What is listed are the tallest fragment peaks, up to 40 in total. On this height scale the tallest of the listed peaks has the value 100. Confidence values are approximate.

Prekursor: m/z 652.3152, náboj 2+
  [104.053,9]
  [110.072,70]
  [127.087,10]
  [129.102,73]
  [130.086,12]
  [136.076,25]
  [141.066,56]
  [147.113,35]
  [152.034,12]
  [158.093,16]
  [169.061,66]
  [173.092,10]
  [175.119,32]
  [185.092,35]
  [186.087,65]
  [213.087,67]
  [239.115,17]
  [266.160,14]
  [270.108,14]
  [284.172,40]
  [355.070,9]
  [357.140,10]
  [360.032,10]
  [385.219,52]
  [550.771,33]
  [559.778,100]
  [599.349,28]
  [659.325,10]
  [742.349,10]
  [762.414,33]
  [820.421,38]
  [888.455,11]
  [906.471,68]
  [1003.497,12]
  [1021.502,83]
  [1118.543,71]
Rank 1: ANPDGSYTITHK 99%
Modifications: none
Elemental formula: C56H86N16O20
Theoretical neutral mass: 1302.6204 Da
Error: -3.5 ppm
Cleavages seen: 8 of 11
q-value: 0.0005
Protein: C2 domain-containing protein (DPMN_004836, A0A9D4MSB7)
Species: Dreissena polymorpha
Precursor neutral mass: 1302.616 Da
Stretches of unproven order: A1-N2, G5-S6, T8-I9
Assigned peaks: y_10++ 559.78, y_9 1021.50, y_1-H2O 129.10, y_10 1118.54, imm. H 110.07, y_8 906.47, internal PD 213.09, b_2-NH3 169.06, b_2 186.09, y_3 385.22, y_2 284.17, internal PD-CO 185.09, y_1 147.11, y_6 762.41, y_10-H2O++ 550.77, y_5 599.35, imm. Y 136.08, internal TH 239.12, a_2 158.09, internal PDG 270.11, y_2-H2O 266.16, y_1-NH3 130.09, y_8-H2O 888.46, internal PDGS 357.14

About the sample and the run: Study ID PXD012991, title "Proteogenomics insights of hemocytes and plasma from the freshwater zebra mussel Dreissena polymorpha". Material from Dreissena polymorpha was analysed. The protease here was trypsin. The measurements were made on Q Exactive.